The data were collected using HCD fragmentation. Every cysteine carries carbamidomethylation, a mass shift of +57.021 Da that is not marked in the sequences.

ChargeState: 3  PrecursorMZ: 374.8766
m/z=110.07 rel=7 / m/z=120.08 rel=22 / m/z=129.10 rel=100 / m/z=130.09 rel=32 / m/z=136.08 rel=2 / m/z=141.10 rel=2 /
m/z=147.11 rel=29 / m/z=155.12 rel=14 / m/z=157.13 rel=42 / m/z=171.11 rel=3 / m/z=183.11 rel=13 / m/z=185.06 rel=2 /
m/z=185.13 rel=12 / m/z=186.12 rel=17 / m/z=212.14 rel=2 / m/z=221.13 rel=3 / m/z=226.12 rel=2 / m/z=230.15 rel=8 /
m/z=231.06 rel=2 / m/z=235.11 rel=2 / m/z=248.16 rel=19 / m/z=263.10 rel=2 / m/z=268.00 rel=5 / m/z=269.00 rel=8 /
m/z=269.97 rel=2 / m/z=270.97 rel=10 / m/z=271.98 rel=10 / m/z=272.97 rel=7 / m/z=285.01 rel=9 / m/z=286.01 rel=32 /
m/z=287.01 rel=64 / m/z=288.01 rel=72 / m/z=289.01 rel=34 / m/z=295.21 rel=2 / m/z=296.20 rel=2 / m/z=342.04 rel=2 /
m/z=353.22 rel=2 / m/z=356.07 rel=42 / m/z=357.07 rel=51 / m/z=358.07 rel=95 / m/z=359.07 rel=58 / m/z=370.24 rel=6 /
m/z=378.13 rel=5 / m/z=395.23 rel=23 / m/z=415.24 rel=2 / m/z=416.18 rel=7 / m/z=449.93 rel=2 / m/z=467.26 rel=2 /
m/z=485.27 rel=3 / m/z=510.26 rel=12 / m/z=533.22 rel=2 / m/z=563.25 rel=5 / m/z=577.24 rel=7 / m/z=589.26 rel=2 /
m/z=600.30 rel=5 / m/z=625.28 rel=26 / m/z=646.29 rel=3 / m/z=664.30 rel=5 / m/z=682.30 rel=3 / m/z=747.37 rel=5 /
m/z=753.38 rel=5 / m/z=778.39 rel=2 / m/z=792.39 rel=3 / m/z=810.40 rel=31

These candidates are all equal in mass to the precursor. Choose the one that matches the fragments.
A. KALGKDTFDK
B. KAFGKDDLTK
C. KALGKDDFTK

The answer is KALGKDDFTK, option C.

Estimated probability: 99%
Identified fragments: 147.11 -> y1; 248.16 -> y2; 395.23 -> y3; 510.26 -> y4; 625.28 -> y5; 753.38 -> y6; 810.40 -> y7; 370.24 -> b4; 129.10 -> y1-H2O; 130.09 -> y1-NH3; 230.15 -> y2-H2O; 792.39 -> y7-H2O; 183.11 -> b2-NH3; 295.21 -> b3-H2O; 296.20 -> b3-NH3; 353.22 -> b4-NH3; 378.13 -> internal DDF; 416.18 -> internal GKDD; 120.08 -> immonium F